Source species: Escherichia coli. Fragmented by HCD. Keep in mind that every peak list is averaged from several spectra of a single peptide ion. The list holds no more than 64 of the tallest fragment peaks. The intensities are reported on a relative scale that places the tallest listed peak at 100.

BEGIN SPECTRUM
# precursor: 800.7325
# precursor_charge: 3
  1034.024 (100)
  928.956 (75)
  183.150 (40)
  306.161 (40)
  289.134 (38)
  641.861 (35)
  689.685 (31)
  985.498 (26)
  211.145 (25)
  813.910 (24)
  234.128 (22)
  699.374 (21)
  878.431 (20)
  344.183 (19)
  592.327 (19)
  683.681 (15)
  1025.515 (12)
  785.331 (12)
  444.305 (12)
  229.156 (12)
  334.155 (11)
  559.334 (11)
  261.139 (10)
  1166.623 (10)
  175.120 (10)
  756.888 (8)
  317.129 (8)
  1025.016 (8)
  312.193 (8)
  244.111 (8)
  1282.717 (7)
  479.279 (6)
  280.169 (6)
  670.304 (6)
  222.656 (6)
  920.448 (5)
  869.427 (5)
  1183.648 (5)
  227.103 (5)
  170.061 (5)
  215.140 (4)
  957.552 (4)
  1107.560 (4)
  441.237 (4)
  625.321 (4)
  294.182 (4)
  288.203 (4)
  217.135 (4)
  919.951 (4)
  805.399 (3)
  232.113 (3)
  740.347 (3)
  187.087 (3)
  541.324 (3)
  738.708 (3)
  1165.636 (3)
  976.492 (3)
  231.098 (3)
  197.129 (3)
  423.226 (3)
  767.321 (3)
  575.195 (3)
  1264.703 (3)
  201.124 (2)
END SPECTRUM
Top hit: WFPLTENDDVPEGLLDDRLR
Reliability: very high
PTMs: none; Protein: Ribosomal protein S12 methylthiotransferase accessory factor YcaO (ycaO, P75838)
Fragment assignments:
| m/z | ion |
|---|---|
| 1034.024 | y18(2+) |
| 928.956 | y16(2+) |
| 183.150 | internal PL-CO |
| 306.161 | a2 |
| 641.861 | y11(2+) |
| 689.685 | y18(3+) |
| 985.498 | y17(2+) |
| 211.145 | internal PL |
| 813.910 | y14(2+) |
| 699.374 | y12(2+) |
| 878.431 | y15(2+) |
| 344.183 | internal LTE |
| 592.327 | y10(2+) |
| 1025.515 | y18-NH3(2+) |
| 444.305 | y3 |
| 334.155 | b2 |
| 559.334 | y4 |
| 1166.623 | y10-NH3 |
| 175.120 | y1 |
| 756.888 | y13(2+) |
| 1025.016 | y18-H2O(2+) |
| 312.193 | internal PLT |
| 1282.717 | y11 |
| 479.279 | y8(2+) |
| 280.169 | y4(2+) |
| 670.304 | internal PLTEND |
| 222.656 | y3(2+) |
| 920.448 | y16-NH3(2+) |
| 869.427 | y15-H2O(2+) |
| 1183.648 | y10 |
| 227.103 | internal PE |
| 215.140 | internal LT |
| 957.552 | y8 |
| 1107.560 | y19(2+) |
| 441.237 | internal PLTE |
| 625.321 | internal PEGLLD |
| 294.182 | internal PLT-H2O |
| 288.203 | y2 |
| 919.951 | y16-H2O(2+) |
| 805.399 | y14-NH3(2+) |
| 541.324 | y4-H2O |
| 738.708 | y19(3+) |
| 1165.636 | y10-H2O |
| 976.492 | y17-H2O(2+) |
| 231.098 | internal TE |
| 197.129 | internal VP |
| 1264.703 | y11-H2O |